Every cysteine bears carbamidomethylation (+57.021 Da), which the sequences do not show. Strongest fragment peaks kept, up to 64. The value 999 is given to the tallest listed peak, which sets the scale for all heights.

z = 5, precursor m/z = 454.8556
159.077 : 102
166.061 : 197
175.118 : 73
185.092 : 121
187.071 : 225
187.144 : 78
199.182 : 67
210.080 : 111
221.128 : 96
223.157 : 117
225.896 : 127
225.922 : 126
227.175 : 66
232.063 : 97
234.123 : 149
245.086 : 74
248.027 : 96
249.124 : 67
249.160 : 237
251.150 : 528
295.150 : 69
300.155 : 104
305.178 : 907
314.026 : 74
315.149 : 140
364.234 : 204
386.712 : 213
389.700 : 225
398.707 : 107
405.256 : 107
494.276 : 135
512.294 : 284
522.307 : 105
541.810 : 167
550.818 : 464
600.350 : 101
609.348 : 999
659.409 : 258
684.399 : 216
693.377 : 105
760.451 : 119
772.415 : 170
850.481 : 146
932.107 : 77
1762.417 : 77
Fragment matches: y1 175.118, y4 512.294, y5 609.348, y5++ 305.178, y6 772.415, y6++ 386.712, b2 251.150, b3 364.234, b10++ 522.307, b11++ 550.818, b12++ 600.350, b14++ 693.377, y2-NH3 295.150, y4-H2O 494.276, b11-H2O++ 541.810, a2 223.157, internal-SA 159.077, internal-PS 185.092, internal-GE 187.071, internal-LI-CO 199.182, internal-LI 227.175, internal-GEL 300.155
Top candidate: IHLISALHGTGVGELYPSIHR - confident
Modified residues: none; Chemical formula: C103H164N30O28; Mass error: +3.7 ppm; Matched intensity: 64%; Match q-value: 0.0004; Observed mass: 2269.242 Da

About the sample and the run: The study profiles lysine acetylation across the proteome of the Acinetobacter baumannii phage vB_AbaM_DLP3. It compares purified phage particles with phage-infected host cells sampled 15 minutes after infection, and tests several protein solubilisation methods (urea, RapiGest, deoxycholate) to improve coverage. Proteolysis was carried out with trypsin. The measurements used Q Exactive HF as the mass spectrometer and HCD for fragmentation.